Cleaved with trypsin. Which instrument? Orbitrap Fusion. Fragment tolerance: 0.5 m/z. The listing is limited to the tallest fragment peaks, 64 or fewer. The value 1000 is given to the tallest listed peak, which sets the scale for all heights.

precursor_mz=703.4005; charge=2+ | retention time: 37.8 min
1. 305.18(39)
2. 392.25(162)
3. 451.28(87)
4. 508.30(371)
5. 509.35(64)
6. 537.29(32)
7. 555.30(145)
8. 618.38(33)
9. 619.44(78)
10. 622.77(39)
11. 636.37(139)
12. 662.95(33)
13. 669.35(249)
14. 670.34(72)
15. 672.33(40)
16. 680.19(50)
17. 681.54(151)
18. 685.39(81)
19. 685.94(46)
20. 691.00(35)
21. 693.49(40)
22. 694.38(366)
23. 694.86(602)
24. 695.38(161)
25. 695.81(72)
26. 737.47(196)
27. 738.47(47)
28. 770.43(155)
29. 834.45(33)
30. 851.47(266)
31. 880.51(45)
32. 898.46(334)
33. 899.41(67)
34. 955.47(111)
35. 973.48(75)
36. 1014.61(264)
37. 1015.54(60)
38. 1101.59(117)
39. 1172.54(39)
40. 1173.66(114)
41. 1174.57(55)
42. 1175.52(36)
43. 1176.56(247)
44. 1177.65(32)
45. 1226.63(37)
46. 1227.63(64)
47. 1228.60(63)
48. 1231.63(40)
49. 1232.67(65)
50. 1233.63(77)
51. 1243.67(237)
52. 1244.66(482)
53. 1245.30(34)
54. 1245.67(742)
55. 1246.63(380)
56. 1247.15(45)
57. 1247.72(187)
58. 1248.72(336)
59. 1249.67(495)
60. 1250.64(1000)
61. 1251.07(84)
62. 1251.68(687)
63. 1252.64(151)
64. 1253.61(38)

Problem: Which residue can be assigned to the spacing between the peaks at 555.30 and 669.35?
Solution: Gap of 114.05 observed, consistent with residue mass 114.04 for asparagine (N).

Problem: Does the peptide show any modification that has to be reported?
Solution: Yes, the peptide is modified: a TMTpro tag on the N-terminus and a TMTpro tag on K7.

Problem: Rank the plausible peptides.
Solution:
  (+304.21)-SYNTQGK(+304.21)	99%

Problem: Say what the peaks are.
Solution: 392.25: b1, 451.28: y1, 508.30: y2, 509.35: y2 M+1, 537.29: b2-H2O, 555.30: b2, 618.38: y3-H2O, 619.44: y3-NH3, 636.37: y3, 669.35: b3, 670.34: b3 M+1, 694.86: precursor-H2O++, 737.47: y4, 738.47: y4 M+1, 770.43: b4, 834.45: y5-NH3, 851.47: y5, 880.51: b5-H2O, 898.46: b5, 899.41: b5 M+1, 955.47: b6, 1014.61: y6, 1015.54: y6 M+1